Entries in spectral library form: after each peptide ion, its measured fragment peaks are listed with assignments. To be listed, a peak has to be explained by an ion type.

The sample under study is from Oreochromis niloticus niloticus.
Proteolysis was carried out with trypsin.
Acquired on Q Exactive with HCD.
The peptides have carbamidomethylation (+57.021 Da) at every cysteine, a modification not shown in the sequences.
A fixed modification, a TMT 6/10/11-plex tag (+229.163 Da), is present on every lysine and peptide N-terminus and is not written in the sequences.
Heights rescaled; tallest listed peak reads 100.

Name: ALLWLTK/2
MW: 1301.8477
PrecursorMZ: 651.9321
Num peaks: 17
159.092 58 imm W
230.170 100 whole tag
273.212 13 a1
301.207 29 b1
376.275 49 y1
386.296 6 a2
414.291 29 b2
477.323 15 y2
499.380 4 a3
527.376 23 b3
590.408 14 y3
685.458 4 a4
713.455 9 b4
776.488 16 y4
826.540 5 b5
889.572 8 y5
1002.651 3 y6
Chance of being right: 99%

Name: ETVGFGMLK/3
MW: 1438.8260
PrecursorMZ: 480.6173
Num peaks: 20
102.056 3 imm E
104.053 15 imm M
120.081 100 imm F
177.103 7 int(GF-CO)
205.098 3 int(GF)
230.171 17 whole tag
245.184 2 y2++
331.218 5 a1
359.213 4 b1
376.277 40 y1
460.260 6 b2
489.361 25 y2
531.335 7 a3
559.333 4 b3
616.352 16 b4
620.401 3 y3
677.424 4 y4
735.426 2 a5
763.418 4 b5
820.442 11 b6
Chance of being right: 99%